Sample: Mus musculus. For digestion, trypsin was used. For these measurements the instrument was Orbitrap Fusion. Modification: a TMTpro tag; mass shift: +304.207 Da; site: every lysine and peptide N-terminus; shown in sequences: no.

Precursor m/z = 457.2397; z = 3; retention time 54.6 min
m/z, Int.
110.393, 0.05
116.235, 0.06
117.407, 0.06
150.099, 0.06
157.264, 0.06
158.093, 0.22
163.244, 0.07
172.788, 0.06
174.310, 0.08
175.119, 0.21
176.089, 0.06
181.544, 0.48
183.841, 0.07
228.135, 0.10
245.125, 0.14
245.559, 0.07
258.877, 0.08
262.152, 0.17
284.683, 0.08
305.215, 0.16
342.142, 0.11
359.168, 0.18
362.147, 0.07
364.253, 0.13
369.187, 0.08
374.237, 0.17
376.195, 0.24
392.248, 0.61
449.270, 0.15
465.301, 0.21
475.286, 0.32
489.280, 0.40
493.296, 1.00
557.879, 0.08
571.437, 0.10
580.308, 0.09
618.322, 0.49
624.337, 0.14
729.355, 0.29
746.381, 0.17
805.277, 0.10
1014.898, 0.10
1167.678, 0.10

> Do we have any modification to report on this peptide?
Nope.

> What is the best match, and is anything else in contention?
STMQELNSR (confidence 99%)

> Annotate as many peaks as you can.
b_2 at 493.296, b_1 at 392.248, y_5 at 618.322, y_4 at 489.280, b_2-H2O at 475.286, y_6-NH3 at 729.355, y_3 at 376.195, y_1-NH3 at 158.093, a_2 at 465.301, y_1 at 175.119, y_3-NH3 at 359.168, y_2 at 262.152, y_6 at 746.381, cleaved tag at 305.215, b_3 at 624.337, y_2-NH3 at 245.125, a_1 at 364.253, internal LN at 228.135

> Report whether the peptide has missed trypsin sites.
Missed cleavages: none.

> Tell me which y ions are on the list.
y1, y2, y3, y4, y5 and y6.

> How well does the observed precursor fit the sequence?
The calculated value is m/z 457.2403, and the resulting error is -1.4 ppm.